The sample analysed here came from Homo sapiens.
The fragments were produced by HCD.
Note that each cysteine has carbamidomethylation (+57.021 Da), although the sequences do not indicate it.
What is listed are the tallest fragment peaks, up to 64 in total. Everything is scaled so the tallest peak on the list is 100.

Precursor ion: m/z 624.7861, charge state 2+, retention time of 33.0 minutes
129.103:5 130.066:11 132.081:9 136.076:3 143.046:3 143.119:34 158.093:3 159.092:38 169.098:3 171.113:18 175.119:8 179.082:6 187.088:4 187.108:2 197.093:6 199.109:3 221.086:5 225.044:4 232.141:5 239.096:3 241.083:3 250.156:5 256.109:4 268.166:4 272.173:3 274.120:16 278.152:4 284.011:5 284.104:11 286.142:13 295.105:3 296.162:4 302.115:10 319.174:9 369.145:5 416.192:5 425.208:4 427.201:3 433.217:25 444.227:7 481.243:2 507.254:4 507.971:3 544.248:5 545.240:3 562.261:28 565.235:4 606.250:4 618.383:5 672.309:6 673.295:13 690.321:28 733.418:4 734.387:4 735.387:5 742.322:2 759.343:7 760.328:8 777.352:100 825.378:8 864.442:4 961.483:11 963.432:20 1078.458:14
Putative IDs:
1) GLDWSQENSGR (prob. 99%)
Calculated monoisotopic mass: 1247.5531 Da; Explained intensity: 68%; Backbone bonds with an ion: 9 of 10; Species: Homo sapiens
Peak annotations: 143.119 is a2, 158.093 is y1-NH3, 159.092 is imm. W, 171.113 is b2, 175.119 is y1, 232.141 is y2, 256.109 is int(WS-H2O), 274.120 is int(WS), 286.142 is b3, 302.115 is int(DW), 319.174 is y3, 416.192 is y4-NH3, 433.217 is y4, 544.248 is y5-H2O, 562.261 is y5, 672.309 is y6-H2O, 673.295 is y6-NH3, 690.321 is y6, 759.343 is y7-H2O, 760.328 is y7-NH3, 777.352 is y7, 963.432 is y8, 1078.458 is y9